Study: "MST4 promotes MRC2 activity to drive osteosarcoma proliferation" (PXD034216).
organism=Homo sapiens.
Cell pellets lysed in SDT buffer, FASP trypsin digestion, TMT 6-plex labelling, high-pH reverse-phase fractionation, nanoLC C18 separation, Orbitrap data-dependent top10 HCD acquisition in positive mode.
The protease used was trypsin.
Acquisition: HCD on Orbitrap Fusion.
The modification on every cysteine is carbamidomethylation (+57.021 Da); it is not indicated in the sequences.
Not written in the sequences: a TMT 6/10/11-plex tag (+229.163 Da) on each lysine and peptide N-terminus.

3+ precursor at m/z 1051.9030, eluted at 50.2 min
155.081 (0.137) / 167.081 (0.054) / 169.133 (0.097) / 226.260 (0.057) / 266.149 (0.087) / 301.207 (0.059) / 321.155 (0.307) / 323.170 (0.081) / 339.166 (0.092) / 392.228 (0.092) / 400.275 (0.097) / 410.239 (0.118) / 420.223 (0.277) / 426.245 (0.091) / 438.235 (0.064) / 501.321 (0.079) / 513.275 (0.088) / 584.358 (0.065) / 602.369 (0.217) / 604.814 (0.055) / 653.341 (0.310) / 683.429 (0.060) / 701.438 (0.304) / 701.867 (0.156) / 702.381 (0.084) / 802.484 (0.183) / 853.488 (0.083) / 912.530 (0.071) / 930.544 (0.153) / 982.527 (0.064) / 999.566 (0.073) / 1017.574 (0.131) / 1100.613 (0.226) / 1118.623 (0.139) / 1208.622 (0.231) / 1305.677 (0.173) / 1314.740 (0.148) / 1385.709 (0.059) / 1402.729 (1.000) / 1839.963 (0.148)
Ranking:
* AVTTVTQSTPVPGPSVPPPEELQVSPGPR (secure)
Formula: C137[13C]4H230N35[15N]O45; Calculated monoisotopic mass: 3152.6920 Da; Error: -1.5 ppm; Matched intensity: 79%; Protein match: Host cell factor 1 (HCFC1, P51610); Residues: 1483-1511; Measured neutral mass: 3152.687 Da
Explained peaks: 155.08 [PG internal]; 301.21 [b1]; 339.17 [PGPS internal]; 400.28 [b2]; 426.25 [y4]; 438.24 [PGPSV internal]; 501.32 [b3]; 513.28 [y5]; 584.36 [b4-H2O]; 602.37 [b4]; 604.81 [y11 2+]; 653.34 [y12 2+]; 683.43 [b5-H2O]; 701.44 [b5]; 701.87 [y13 2+]; 802.48 [b6]; 853.49 [y8]; 912.53 [b7-H2O]; 930.54 [b7]; 982.53 [y9]; 999.57 [b8-H2O]; 1017.57 [b8]; 1100.61 [b9-H2O]; 1118.62 [b9]; 1208.62 [y11]; 1305.68 [y12]; 1314.74 [b11]; 1385.71 [y13-NH3]; 1402.73 [y13]; 1839.96 [y18]